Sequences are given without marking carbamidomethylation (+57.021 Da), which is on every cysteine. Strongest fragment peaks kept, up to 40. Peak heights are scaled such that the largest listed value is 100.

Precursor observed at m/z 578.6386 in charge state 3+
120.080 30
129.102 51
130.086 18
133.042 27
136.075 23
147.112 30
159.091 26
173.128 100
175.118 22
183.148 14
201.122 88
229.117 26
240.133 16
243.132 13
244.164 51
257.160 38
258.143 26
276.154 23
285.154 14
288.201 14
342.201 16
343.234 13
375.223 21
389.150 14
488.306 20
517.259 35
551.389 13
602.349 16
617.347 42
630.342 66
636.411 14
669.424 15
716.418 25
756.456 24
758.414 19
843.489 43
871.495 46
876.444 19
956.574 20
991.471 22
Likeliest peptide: KTTGEILDCVELVEK [99%]
Modified residues: only the fixed ones; Chemical formula: C74H128N18O27S; Theoretical neutral mass: 1732.8917 Da; Mass error: +1.3 ppm; Share of listed intensity explained: 41%; Protein: 60S ribosomal protein L18a (PTTT1_LOCUS14136, A0A8J9T2G5); Residues: 56-70; Measured neutral mass: 1732.894 Da
Labelled peaks: {"b6": 630.342, "y1-18": 129.102, "y5": 617.347, "b5": 517.259, "y1": 147.112, "imm(C(cam))": 133.042, "y2-18": 258.143, "y6": 716.418, "y2": 276.154, "y8": 991.471, "y3": 375.223, "y4": 488.306, "y7": 876.444, "y1-17": 130.086, "a6": 602.349, "internal ILD": 342.201, "internal LDC": 389.150}

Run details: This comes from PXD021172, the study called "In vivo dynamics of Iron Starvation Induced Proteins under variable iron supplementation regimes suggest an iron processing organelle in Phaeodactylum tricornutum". The sample under study is from Phaeodactylum tricornutum. Sample details: material: cells. The enzyme used for digestion was trypsin. Instrument: Q Exactive Plus.